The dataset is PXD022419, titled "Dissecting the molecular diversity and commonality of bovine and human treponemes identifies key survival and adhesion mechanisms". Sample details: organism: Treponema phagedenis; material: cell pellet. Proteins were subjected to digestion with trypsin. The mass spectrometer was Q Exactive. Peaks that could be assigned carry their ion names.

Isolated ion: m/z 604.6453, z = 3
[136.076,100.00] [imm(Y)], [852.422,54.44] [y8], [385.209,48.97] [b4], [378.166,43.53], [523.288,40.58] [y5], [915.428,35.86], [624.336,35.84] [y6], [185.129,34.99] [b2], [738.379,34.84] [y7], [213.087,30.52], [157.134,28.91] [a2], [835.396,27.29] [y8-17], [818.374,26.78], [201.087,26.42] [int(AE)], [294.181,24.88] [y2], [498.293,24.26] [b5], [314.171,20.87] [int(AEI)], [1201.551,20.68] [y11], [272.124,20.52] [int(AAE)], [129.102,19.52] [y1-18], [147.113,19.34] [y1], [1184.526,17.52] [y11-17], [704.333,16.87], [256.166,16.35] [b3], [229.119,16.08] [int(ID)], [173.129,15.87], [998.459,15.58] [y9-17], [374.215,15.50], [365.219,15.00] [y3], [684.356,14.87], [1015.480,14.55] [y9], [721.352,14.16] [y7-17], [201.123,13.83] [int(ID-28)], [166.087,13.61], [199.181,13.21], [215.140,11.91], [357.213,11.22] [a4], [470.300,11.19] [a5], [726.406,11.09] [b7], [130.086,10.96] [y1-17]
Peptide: LAAEIIDAYNNTGTAFK (65%); else LAAELIDAYNNTGTAFK (30%)